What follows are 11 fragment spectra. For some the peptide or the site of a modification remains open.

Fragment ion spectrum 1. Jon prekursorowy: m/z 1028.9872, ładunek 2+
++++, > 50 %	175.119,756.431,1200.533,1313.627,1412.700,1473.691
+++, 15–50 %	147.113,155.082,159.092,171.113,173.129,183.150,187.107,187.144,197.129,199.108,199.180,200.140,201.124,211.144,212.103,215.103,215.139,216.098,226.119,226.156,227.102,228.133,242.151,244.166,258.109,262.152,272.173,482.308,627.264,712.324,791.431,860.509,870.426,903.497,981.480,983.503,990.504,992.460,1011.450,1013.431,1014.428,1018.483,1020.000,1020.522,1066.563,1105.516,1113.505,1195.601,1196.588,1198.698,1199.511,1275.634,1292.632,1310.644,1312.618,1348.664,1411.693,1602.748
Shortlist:
  EGEDTLVLSVWDSYAESR with an M+1 precursor | fairly confident, 85%
Calculated monoisotopic mass: 2054.9433 Da
Share of listed intensity explained: 27%
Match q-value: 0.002
Measured neutral mass: 2055.960 Da (M+1 peak)
Stretches of unproven order: E1-L6, S9-V10, W11-D12, S13-E16
Peak assignments: 159.09 (imm(W)), 175.12 (y(1)), 262.15 (y(2)), 627.26 (b(6)-18), 712.32 (y(6)), 1013.43 (y(8)), 1014.43 (y(8) 13C), 1199.51 (y(10)), 1312.62 (y(11)), 1313.63 (y(11) 13C), 1411.69 (y(12)), 1412.70 (y(12) 13C)

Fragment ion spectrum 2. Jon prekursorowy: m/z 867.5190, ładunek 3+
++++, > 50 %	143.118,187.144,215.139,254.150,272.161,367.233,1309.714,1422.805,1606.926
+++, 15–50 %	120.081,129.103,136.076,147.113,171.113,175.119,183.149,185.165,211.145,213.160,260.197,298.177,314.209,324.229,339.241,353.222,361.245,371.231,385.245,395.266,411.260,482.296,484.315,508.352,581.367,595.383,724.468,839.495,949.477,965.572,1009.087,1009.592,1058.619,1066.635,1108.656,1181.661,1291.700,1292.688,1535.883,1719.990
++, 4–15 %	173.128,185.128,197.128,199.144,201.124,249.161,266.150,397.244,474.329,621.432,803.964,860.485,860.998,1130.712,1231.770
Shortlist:
  GITIVVSPLIALIQDQVDHLLTLK with an M+1 precursor | confident, 99%
Calculated monoisotopic mass: 2598.5360 Da
Share of listed intensity explained: 81%
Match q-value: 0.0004
Measured neutral mass: 2599.535 Da (M+1 peak)
Stretches of unproven order: G1-I2, P8-L9, Q16-V17, H19-L20
Peak assignments: 129.10 (y(1)-18), 143.12 (a(2)), 147.11 (y(1)), 171.11 (b(2)), 183.15 (int(PL-28)), 185.13 (int(IA)), 185.17 (int(IV-28)), 187.14 (int(IT-28)), 197.13 (int(IT-18)), 199.14 (int(VV)), 211.15 (int(PL)), 213.16 (int(IV)), 215.14 (int(IT)), 254.15 (b(3)-18), 260.20 (y(2)), 272.16 (b(3)), 298.18 (int(SPL)), 314.21 (int(TIV)), 324.23 (int(PLI)), 361.25 (y(3)), 367.23 (b(4)-18), 385.25 (b(4)), 395.27 (int(PLIA)), 397.24 (int(VSPL)), 411.26 (int(SPLI)), 474.33 (y(4)), 484.32 (b(5)), 508.35 (int(PLIAL)), 621.43 (int(PLIALI)), 724.47 (y(6)), 803.96 (y(14)^2+), 839.50 (y(7)), 965.57 (y(17)^2+), 1009.09 (y(18)^2+), 1009.59 (y(18)^2+ 13C), 1058.62 (y(19)^2+), 1066.64 (y(9)), 1181.66 (y(10)), 1291.70 (y(11)-18), 1292.69 (y(11)-17), 1309.71 (y(11)), 1422.81 (y(12)), 1535.88 (y(13)), 1606.93 (y(14)), 1719.99 (y(15))

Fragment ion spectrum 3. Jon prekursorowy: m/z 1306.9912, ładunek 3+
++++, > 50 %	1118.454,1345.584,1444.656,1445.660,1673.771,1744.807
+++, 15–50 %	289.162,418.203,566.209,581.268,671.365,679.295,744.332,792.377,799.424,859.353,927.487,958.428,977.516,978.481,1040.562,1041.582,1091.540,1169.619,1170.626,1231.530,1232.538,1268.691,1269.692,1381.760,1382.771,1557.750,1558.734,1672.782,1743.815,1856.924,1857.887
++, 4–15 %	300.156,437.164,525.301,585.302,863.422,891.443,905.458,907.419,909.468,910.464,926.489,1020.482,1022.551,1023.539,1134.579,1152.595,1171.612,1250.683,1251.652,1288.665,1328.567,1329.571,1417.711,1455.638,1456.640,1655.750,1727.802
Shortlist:
  ITQSLQQQLEVISGYEELLADIVNLC[Carbamidomethyl]VDYYENR with an M+3 precursor | confident, 99%
Calculated monoisotopic mass: 3914.9248 Da
Share of listed intensity explained: 78%
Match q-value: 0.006
Measured neutral mass: 3917.952 Da (M+3 peak)
Stretches of unproven order: I1-Q6, S13-L19, N32-R33
Peak assignments: 289.16 (y(2)), 300.16 (int(LAD)), 418.20 (y(3)), 437.16 (int(SGYE)), 525.30 (b(5)-18), 581.27 (y(4)), 671.37 (b(6)), 744.33 (y(5)), 799.42 (b(7)), 859.35 (y(6)), 909.47 (b(8)-18), 910.46 (b(8)-17), 927.49 (b(8)), 958.43 (y(7)), 1022.55 (b(9)-18), 1023.54 (b(9)-17), 1040.56 (b(9)), 1118.45 (y(8)), 1152.60 (b(10)-17), 1169.62 (b(10)), 1170.63 (b(10) 13C), 1231.53 (y(9)), 1232.54 (y(9) 13C), 1250.68 (b(11)-18), 1251.65 (b(11)-17), 1268.69 (b(11)), 1269.69 (b(11) 13C), 1328.57 (y(10)-17), 1329.57 (y(10)-17 13C), 1345.58 (y(10)), 1381.76 (b(12)), 1382.77 (b(12) 13C), 1444.66 (y(11)), 1445.66 (y(11) 13C), 1557.75 (y(12)), 1655.75 (y(13)-17), 1672.78 (y(13)), 1673.77 (y(13) 13C), 1743.82 (y(14)), 1744.81 (y(14) 13C)

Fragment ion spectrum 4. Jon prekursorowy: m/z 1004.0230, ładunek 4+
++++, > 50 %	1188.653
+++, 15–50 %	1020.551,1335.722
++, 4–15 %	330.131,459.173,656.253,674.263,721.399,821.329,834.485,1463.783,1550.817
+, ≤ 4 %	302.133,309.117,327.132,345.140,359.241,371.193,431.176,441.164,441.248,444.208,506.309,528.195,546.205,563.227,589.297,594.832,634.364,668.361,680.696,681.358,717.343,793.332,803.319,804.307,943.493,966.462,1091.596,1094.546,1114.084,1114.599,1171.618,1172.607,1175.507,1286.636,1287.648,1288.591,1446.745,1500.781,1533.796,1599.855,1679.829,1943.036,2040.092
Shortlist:
  STC[Propionamide]LLQPTSSALVNATEWPPFVVTLDEVELIHFER | doubtful, 35%
Measured neutral mass: 4012.063 Da
Peak assignments: 589.30 (b(5)), 680.70 (y(17)^3+), 943.49 (y(7)), 1020.55 (y(17)^2+), 1171.62 (y(9)), 1286.64 (y(10)), 1287.65 (y(10) 13C), 1500.78 (y(12)), 1599.86 (y(13)), 1943.04 (y(16)), 2040.09 (y(17))

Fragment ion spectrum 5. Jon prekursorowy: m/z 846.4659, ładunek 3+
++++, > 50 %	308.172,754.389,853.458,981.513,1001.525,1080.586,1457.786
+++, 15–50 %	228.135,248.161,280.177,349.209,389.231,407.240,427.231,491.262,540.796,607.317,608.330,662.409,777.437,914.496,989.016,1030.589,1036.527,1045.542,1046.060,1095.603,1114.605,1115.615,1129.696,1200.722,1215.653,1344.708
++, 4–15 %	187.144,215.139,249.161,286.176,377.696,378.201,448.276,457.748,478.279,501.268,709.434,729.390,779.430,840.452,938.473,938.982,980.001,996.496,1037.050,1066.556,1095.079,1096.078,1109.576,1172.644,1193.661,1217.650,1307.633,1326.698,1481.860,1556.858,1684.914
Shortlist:
  H[Carbamidomethyl]LVAEFVQVLETLSHDTLVTTK | leaning, 70%
Measured neutral mass: 2536.376 Da
Peak assignments: 187.14 (int(TL-28)), 215.14 (int(TL)), 228.14 (int(VQ)), 248.16 (y(2)), 280.18 (a(2)), 308.17 (b(2)), 349.21 (y(3)), 377.70 (b(6)^2+), 389.23 (b(3)-18), 407.24 (b(3)), 427.23 (b(7)^2+), 448.28 (y(4)), 457.75 (y(8)^2+), 478.28 (b(4)), 491.26 (b(8)^2+), 501.27 (y(9)^2+), 540.80 (b(9)^2+), 607.32 (b(5)), 608.33 (y(11)^2+), 662.41 (y(6)), 729.39 (y(13)^2+), 754.39 (b(6)), 777.44 (y(7)), 840.45 (precursor-18^3+), 853.46 (b(7)), 914.50 (y(8)), 938.47 (b(16)^2+), 938.98 (b(16)^2+ 13C), 980.00 (b(17)-18^2+), 981.51 (b(8)), 989.02 (b(17)^2+), 1001.53 (y(9)), 1037.05 (b(18)-17^2+), 1045.54 (b(18)^2+), 1080.59 (b(9)), 1095.08 (b(19)^2+), 1114.61 (y(10)), 1115.62 (y(20)^2+), 1193.66 (b(10)), 1215.65 (y(11)), 1326.70 (y(12)-18), 1344.71 (y(12)), 1457.79 (y(13)), 1556.86 (y(14)), 1684.91 (y(15))

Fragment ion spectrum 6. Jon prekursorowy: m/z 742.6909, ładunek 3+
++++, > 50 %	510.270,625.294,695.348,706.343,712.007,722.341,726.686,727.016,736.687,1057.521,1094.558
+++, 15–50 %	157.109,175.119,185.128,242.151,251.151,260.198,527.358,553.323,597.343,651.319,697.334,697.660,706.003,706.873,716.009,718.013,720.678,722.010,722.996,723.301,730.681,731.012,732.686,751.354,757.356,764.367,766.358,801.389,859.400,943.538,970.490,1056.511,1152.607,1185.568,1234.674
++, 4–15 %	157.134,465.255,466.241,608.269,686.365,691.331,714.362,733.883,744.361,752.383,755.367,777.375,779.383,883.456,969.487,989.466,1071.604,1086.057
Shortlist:
  RPTPQDSPIFLPVDDTSFR plus a calcium ion in place of two protons (+37.947 Da), site not determined | tentative, 40%
Measured neutral mass: 2225.051 Da
Peak assignments: 157.11 (y(1)-18), 175.12 (y(1)), 510.27 (y(4)), 608.27 (y(5)-17), 625.29 (y(5)), 695.35 (b(6)), 736.69 (precursor-18^3+), 757.36 (y(13)-18^2+), 764.37 (b(7)-18), 766.36 (y(13)^2+), 801.39 (b(14)^2+), 1234.67 (b(11)-18)

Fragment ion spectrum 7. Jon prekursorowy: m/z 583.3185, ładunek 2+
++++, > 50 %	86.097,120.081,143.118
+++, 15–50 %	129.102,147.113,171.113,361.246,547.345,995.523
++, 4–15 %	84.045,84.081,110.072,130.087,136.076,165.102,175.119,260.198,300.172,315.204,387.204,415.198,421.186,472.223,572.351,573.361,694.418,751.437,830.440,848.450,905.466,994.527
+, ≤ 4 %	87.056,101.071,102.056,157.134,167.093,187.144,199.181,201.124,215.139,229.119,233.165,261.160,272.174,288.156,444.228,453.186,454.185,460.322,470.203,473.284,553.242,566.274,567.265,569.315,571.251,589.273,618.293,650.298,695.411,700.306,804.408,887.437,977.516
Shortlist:
  GIFN[Ammonia-loss]GFSVTLK | leaning, 75%
Measured neutral mass: 1164.622 Da
Peak assignments: 84.08 (imm(K-17)), 86.10 (imm(L/I)), 120.08 (imm(F)), 129.10 (y(1)-18), 130.09 (y(1)-17), 143.12 (a(2)), 147.11 (y(1)), 171.11 (b(2)), 187.14 (int(TL-28)), 201.12 (int(VT)), 215.14 (int(TL)), 233.17 (int(IF-28)), 260.20 (y(2)), 261.16 (int(IF)), 288.16 (int(SVT)), 300.17 (b(3)-18), 361.25 (y(3)), 387.20 (a(4)), 415.20 (b(4)), 444.23 (a(5)), 460.32 (y(4)), 472.22 (b(5)), 547.35 (y(5)), 694.42 (y(6)), 751.44 (y(7)), 830.44 (y(8)-18), 848.45 (y(8)), 977.52 (y(9)-18), 995.52 (y(9))

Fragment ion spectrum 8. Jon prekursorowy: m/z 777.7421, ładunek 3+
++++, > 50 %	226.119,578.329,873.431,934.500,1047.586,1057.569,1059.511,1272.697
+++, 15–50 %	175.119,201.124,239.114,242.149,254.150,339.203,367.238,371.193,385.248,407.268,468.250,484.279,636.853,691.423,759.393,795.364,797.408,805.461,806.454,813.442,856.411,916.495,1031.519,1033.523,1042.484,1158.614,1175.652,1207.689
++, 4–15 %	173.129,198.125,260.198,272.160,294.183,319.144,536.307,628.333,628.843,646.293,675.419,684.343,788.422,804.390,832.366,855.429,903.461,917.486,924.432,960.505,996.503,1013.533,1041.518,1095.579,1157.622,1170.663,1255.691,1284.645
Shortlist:
  KVN[Deamidated]ESSLNWPQLENIGNFIK | fairly confident, 85%
  KVNESSLN[Deamidated]WPQLENIGNFIK | doubtful, 5%
The fragments leave the site open.
Calculated monoisotopic mass: 2330.1907 Da
Share of listed intensity explained: 65%
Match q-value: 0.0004
Measured neutral mass: 2330.204 Da
Stretches of unproven order: K1-L7, G16-N17, I19-K20
Peak assignments under the best match: 173.13 (int(SL-28)), 198.13 (int(PQ-28)), 201.12 (int(SL)), 226.12 (int(PQ)), 242.15 (int(QL)), 260.20 (y(2)), 319.14 (int(GNF)), 339.20 (int(PQL)), 371.19 (b(7)-18^2+), 407.27 (y(3)), 468.25 (int(PQLE)), 578.33 (y(5)), 628.33 (y(11)-17^2+), 636.85 (y(11)^2+), 691.42 (y(6)), 759.39 (b(7)), 788.42 (y(7)-17), 805.46 (y(7)), 855.43 (b(8)-18), 856.41 (b(8)-17), 873.43 (b(8)), 916.50 (y(8)-18), 917.49 (y(8)-17), 934.50 (y(8)), 1031.52 (a(9)), 1041.52 (b(9)-18), 1042.48 (b(9)-17), 1047.59 (y(9)), 1059.51 (b(9)), 1157.62 (y(10)-18), 1158.61 (y(10)-17), 1175.65 (y(10)), 1255.69 (y(11)-17), 1272.70 (y(11)), 1284.65 (b(11))

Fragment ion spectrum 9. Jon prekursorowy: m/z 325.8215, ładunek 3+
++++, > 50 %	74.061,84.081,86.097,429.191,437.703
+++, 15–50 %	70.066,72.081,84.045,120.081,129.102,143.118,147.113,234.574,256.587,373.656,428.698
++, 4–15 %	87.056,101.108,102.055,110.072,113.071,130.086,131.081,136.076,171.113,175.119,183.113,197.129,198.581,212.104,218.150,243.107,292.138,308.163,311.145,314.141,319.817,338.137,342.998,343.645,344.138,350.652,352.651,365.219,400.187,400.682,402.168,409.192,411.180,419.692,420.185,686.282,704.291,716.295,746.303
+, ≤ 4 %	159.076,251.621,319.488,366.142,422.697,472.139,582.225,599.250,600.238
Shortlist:
  TGISDVFAK with a calcium ion in place of two protons (+37.947 Da); the site is not settled | fairly confident, 90%
Measured neutral mass: 974.443 Da
Peak assignments: 72.08 (imm(V)), 74.06 (y(1)^2+), 84.08 (imm(K-17)), 86.10 (imm(L/I)), 101.11 (imm(K)), 120.08 (imm(F)), 129.10 (y(1)-18), 130.09 (y(1)-17), 131.08 (a(2)), 143.12 (int(GI-28)), 147.11 (y(1)), 159.08 (b(2)), 171.11 (int(GI)), 183.11 (y(3)^2+), 218.15 (y(2)), 292.14 (y(8)^3+), 319.82 (precursor-18^3+), 343.65 (y(6)-18^2+), 344.14 (y(6)-17^2+), 352.65 (y(6)^2+), 365.22 (y(3)), 400.19 (y(7)-18^2+), 400.68 (y(7)-17^2+), 409.19 (y(7)^2+), 428.70 (y(8)-18^2+), 429.19 (y(8)-17^2+), 437.70 (y(8)^2+), 599.25 (y(5)-18), 600.24 (y(5)-17), 686.28 (y(6)-18), 704.29 (y(6))

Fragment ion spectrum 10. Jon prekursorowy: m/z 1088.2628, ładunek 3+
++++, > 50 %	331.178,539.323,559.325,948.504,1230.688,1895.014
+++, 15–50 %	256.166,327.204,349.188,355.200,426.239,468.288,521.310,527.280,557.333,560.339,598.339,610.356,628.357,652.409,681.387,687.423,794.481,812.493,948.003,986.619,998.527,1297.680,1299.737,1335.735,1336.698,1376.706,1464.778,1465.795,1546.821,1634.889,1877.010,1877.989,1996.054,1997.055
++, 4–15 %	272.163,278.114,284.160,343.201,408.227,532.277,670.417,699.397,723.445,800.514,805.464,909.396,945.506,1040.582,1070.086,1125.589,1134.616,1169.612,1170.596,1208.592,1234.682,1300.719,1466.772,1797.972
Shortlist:
  TISALAIAALAEAATPYGIESFDSVLKPLW[Oxidation]K | leaning, 75%
Measured neutral mass: 3261.767 Da
Peak assignments: 256.17 (int(ALA)), 272.16 (int(ISA)), 284.16 (b(3)-18), 327.20 (int(AIAA)), 331.18 (y(2)-18), 343.20 (int(SALA)), 349.19 (y(2)), 355.20 (b(4)-18), 468.29 (b(5)-18), 539.32 (b(6)-18), 557.33 (b(6)), 559.33 (y(4)), 652.41 (b(7)-18), 670.42 (b(7)), 687.42 (y(5)), 723.45 (b(8)-18), 794.48 (b(9)-18), 800.51 (y(6)), 812.49 (b(9)), 948.00 (y(16)^2+), 948.50 (y(16)^2+ 13C), 986.62 (y(8)), 998.53 (y(17)^2+), 1125.59 (y(20)-17^2+), 1169.61 (y(21)^2+), 1230.69 (y(10)-18), 1335.74 (y(11)), 1464.78 (y(12)), 1634.89 (y(14)), 1797.97 (y(15)), 1877.01 (y(16)-18), 1877.99 (y(16)-17), 1895.01 (y(16)), 1996.05 (y(17)), 1997.06 (b(21)-18)

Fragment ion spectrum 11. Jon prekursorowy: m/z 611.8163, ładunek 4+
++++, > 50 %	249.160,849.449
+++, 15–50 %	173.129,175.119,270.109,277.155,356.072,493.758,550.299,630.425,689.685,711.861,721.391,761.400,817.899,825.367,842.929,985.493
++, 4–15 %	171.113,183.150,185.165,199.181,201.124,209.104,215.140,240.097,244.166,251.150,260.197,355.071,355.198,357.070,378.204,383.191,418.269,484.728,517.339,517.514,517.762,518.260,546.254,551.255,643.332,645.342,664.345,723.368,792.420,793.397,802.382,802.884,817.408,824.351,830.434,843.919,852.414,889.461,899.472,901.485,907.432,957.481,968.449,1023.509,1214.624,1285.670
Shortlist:
  YLTPGDIYVHADLHGATSC[Propionamide]VIK | leaning, 70%
Measured neutral mass: 2443.236 Da
Peak assignments: 209.10 (int(HA)), 215.14 (int(LT)), 249.16 (a(2)), 251.15 (int(LH)), 260.20 (y(2)), 270.11 (int(PGD)), 277.16 (b(2)), 378.20 (b(3)), 383.19 (int(PGDI)), 493.76 (y(9)^2+), 517.51 (y(19)^4+), 517.76 (y(19)^4+ 13C), 546.25 (int(PGDIY)), 550.30 (y(10)^2+), 643.33 (y(12)^2+), 689.69 (y(19)^3+), 711.86 (y(13)^2+), 721.39 (y(6)), 723.37 (y(20)^3+), 761.40 (y(14)^2+), 792.42 (y(7)), 817.90 (b(15)-18^2+), 842.93 (y(15)^2+), 849.45 (y(8)), 899.47 (y(16)^2+), 985.49 (y(18)^2+), 1214.62 (y(11)), 1285.67 (y(12))

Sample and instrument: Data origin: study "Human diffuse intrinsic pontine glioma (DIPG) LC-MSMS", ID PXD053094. Organism: Homo sapiens. Recorded for this sample: material: anti-Flag immunoprecipitate from whole-cell lysate; extract: Flag affinity pull-down, SDS-PAGE gel bands. Proteins were proteolysed with trypsin. Tandem mass spectra were obtained on Q Exactive HF by means of HCD fragmentation.